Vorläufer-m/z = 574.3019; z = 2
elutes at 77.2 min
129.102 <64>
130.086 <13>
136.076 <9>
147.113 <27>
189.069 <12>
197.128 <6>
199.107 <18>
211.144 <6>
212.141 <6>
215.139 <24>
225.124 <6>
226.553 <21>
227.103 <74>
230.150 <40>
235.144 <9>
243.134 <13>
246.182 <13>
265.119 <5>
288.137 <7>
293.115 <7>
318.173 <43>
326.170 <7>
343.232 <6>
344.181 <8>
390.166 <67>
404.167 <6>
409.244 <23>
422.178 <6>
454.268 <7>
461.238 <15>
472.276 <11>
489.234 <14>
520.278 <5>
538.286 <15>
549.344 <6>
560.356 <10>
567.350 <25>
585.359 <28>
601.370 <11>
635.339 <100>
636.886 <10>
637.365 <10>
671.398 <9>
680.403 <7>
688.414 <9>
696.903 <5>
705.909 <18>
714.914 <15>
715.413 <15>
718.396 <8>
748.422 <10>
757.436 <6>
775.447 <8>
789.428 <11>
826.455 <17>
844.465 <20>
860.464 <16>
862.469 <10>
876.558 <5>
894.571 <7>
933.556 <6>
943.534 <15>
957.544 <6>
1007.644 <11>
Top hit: MGVAAVEALMR
Estimated probability: 90%
Other candidates: n/a
Calculated monoisotopic mass: 1146.5889 Da | Mass error: +0.3 ppm | Explained intensity: 5% | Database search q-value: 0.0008 | Protein match: ATP-dependent 6-phosphofructokinase (pfkA, H9UET0) | Organism: Fervidobacterium pennivorans | Precursor neutral mass: 1146.589 Da | Residues the ladder does not order: M1-G2, V6-R11
Ions assigned: 189.069 b2, 288.137 b3, 718.396 y6, 789.428 y7, 860.464 y8

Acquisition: The sample comes from Fervidobacterium pennivorans DSM 9078. The proteins had been digested by trypsin. Mass spectrometer used: Orbitrap Exploris 480.